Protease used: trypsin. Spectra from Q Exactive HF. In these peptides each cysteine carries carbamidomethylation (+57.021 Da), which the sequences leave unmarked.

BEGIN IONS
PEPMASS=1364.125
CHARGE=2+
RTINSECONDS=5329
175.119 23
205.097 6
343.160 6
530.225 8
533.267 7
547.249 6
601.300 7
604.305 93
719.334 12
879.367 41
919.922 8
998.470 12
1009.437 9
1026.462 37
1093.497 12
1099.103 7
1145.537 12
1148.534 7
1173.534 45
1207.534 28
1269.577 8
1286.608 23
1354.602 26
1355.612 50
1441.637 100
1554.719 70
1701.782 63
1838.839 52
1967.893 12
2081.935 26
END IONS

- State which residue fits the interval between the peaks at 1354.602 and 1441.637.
  A difference of 87.035 is observed; it matches serine (S), residue mass 87.032.

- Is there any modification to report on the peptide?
  No, nothing to report.

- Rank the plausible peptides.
  FGVENVNEHFISFNTICDATQER
Probability: 0.99

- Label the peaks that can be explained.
  175.119 [y1], 205.097 [b2], 343.160 [internal VEN], 530.225 [b5-NH3], 533.267 [y4], 547.249 [b5], 604.305 [y5], 719.334 [y6], 879.367 [y7], 919.922 [y15++], 998.470 [a9], 1009.437 [b9-NH3], 1026.462 [b9], 1093.497 [y9], 1145.537 [a10], 1148.534 [b20++], 1173.534 [b10], 1207.534 [y10], 1269.577 [b11-NH3], 1286.608 [b11], 1354.602 [y11], 1355.612 [precursor-NH3++], 1441.637 [y12], 1554.719 [y13], 1701.782 [y14], 1838.839 [y15], 1967.893 [y16], 2081.935 [y17]

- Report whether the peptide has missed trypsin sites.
  No missed sites.